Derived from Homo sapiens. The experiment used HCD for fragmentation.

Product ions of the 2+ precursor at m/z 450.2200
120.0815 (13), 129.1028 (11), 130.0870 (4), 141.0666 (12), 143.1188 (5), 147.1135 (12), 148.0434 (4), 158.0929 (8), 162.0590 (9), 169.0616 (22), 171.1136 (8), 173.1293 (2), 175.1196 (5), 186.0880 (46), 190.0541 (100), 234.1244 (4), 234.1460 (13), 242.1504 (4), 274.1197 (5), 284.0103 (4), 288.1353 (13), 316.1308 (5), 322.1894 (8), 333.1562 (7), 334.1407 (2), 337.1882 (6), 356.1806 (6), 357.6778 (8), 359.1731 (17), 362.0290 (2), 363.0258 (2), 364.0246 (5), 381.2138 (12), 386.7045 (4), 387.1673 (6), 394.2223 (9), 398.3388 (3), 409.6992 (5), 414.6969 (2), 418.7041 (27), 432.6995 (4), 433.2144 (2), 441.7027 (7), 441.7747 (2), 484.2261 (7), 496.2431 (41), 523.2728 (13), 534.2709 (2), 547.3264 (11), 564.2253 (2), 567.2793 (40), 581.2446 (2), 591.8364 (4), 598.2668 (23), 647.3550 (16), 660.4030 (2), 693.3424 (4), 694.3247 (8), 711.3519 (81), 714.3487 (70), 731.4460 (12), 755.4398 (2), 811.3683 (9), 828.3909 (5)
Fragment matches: 120.0815 immonium F | 129.1028 y1-H2O | 130.0870 y1-NH3 | 147.1135 y1 | 158.0929 a2 | 169.0616 b2-NH3 | 186.0880 b2 | 234.1460 y2 | 316.1308 b3-NH3 | 333.1562 b3 | 334.1407 internal FAN(+0.98) | 357.6778 y6++ | 381.2138 y3 | 387.1673 b4-NH3 | 414.6969 y7++ | 441.7027 p-NH3++ | 496.2431 y4 | 567.2793 y5 | 714.3487 y6 | 811.3683 y7-NH3 | 828.3909 y7
Possible identities: {"ANFAN(+0.98)FSK": "99%"}
PTMs: deamidation on N5; Elemental formula: C41H58N10O13; Calculated monoisotopic mass: 898.4185 Da; Precursor mass error: +7.7 ppm; Explained intensity: 42%; Protein: Clathrin interactor 1 (CLINT1, Q14677); Location: 618-625; Measured neutral mass: 898.425 Da